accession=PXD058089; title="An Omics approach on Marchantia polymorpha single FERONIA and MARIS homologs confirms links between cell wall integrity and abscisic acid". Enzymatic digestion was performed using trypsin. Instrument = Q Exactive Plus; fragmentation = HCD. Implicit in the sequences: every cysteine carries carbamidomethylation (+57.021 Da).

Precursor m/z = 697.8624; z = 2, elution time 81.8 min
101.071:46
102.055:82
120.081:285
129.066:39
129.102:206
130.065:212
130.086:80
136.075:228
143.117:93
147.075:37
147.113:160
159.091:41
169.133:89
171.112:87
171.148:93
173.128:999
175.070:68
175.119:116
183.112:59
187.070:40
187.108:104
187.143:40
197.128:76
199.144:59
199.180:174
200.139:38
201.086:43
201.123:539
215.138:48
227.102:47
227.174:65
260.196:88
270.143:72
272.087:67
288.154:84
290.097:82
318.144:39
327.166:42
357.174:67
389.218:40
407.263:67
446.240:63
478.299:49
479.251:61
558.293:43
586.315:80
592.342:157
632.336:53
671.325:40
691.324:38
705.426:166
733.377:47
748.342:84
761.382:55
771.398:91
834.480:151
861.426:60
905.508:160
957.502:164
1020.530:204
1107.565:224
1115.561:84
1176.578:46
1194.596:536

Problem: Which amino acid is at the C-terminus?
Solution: Lysine (K).

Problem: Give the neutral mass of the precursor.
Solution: Computed: 1393.710 Da. Method: (m/z − 1.00728) × 2.

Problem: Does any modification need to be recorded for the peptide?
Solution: No reportable modification.

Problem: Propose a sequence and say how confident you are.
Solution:
1. SLSSDAELNAFLK (prob. 99%)

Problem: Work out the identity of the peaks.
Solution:
| m/z | ion |
|---|---|
| 147.113 | y1 |
| 260.196 | y2 |
| 407.263 | y3 |
| 478.299 | y4 |
| 592.342 | y5 |
| 705.426 | y6 |
| 905.508 | y8 |
| 1020.530 | y9 |
| 1107.565 | y10 |
| 1194.596 | y11 |
| 201.123 | b2 |
| 288.154 | b3 |
| 129.102 | y1-18 |
| 130.086 | y1-17 |
| 1176.578 | y11-18 |
| 183.112 | b2-18 |
| 270.143 | b3-18 |
| 357.174 | b4-18 |
| 173.128 | a2 |
| 147.075 | int. SS-28 |
| 175.070 | int. SS |
| 187.070 | int. DA |
| 201.086 | int. AE |
| 272.087 | int. SSD-18 |
| 290.097 | int. SSD |
| 446.240 | int. LNAF |
| 102.055 | imm(E) |
| 120.081 | imm(F) |

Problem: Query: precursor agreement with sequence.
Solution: Error in ppm: +1.0 (calculated m/z 697.8617).

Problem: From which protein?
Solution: Thioredoxin domain-containing protein (Mp_5g24280, A0AAF6BLS0), residues 156 to 168; it is shared, with other genes numbering 1.